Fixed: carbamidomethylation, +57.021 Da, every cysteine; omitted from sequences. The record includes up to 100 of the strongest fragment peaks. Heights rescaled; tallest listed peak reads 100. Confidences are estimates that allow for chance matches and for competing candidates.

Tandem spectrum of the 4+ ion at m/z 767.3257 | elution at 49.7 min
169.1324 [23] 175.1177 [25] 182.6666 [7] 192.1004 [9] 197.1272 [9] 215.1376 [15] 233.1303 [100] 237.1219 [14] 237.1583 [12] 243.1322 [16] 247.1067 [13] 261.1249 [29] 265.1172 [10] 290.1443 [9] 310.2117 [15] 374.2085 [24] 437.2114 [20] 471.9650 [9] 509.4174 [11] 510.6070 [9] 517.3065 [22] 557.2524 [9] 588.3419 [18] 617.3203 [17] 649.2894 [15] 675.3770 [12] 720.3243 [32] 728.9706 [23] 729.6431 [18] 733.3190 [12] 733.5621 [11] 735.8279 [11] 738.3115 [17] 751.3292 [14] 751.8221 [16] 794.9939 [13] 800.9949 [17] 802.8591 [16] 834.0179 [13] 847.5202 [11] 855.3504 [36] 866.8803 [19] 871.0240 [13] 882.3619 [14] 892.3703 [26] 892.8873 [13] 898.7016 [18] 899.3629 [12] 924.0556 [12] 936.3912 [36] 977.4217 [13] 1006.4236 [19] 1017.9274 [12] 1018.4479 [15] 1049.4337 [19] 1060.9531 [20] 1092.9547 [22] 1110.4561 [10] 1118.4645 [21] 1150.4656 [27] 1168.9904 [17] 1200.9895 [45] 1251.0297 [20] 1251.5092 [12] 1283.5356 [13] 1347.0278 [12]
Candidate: M[+15.9949]LLEYTDSSYDEKRYTM[+31.9898]GDAPDFDR
Reliability: probable
Mods: oxidation on M1 and dioxidation on M17
Formula: C130H192N32O50S2
Calculated mass: 3065.2906 Da
Error: -5.5 ppm
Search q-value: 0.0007
Protein's organism: Mus musculus
Peaks accounted for: 175.1177 [y1], 197.1272 [b2-CH4SO], 215.1376 [int(LE-CO)], 233.1303 [a2], 237.1219 [int(YT-CO)], 243.1322 [int(LE)], 247.1067 [int(YT-H2O)], 261.1249 [b2], 265.1172 [int(YT)], 290.1443 [y2], 310.2117 [b3-CH4SO], 374.2085 [b3], 437.2114 [y3], 649.2894 [y5], 720.3243 [y6], 728.9706 [y18+++], 738.3115 [y12++], 751.3292 [precursor-CH4SO++++], 800.9949 [y20+++], 855.3504 [y21+++], 866.8803 [y14++], 892.3703 [y8], 1049.4337 [y17++], 1092.9547 [y18++], 1150.4656 [y19++], 1200.9895 [y20++]

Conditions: Derived from Mus musculus. Conditions of this sample: material: neutrophils; treatment: fMLP; bait GST-Rac1-G15A; extract: GST-Rac1-G15A pull-down, high-pH reversed-phase fractions. The digestion used trypsin. Instrument used: Orbitrap Fusion Lumos. Fragmentation used: HCD.